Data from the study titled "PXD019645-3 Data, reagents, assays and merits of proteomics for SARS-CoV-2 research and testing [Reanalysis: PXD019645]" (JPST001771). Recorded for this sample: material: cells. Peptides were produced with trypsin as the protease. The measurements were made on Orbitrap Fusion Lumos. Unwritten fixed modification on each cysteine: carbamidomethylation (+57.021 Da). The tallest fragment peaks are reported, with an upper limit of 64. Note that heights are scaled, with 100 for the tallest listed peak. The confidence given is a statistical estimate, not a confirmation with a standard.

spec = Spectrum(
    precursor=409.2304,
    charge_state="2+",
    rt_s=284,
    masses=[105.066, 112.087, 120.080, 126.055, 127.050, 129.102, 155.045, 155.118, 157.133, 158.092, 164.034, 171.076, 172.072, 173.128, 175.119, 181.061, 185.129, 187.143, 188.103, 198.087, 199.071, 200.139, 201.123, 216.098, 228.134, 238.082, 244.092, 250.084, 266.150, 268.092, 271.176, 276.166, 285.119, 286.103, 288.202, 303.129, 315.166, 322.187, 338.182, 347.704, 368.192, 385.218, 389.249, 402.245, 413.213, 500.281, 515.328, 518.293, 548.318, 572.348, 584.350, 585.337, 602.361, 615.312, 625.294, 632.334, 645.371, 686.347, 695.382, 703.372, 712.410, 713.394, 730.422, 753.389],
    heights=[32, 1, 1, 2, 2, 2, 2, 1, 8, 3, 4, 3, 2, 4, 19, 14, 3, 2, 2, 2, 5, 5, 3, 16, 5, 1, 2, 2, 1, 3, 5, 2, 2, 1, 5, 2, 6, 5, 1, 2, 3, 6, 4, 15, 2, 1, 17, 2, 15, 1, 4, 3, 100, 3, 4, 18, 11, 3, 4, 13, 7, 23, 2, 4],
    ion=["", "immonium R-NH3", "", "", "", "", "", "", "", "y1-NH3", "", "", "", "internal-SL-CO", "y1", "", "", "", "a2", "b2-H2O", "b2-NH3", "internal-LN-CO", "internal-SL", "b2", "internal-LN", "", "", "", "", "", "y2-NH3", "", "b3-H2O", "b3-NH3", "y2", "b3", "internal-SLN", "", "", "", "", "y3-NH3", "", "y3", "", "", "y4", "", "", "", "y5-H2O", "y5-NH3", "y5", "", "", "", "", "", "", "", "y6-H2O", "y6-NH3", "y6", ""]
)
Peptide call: SQSLNIR
Confidence in the match: near certain, 99%
Runners-up: none found
Monoisotopic mass: 816.4454 Da
Intensity explained: 59%
Cleavages seen: 6 of 6
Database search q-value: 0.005
Neutral mass: 816.446 Da
Stretches of unproven order: none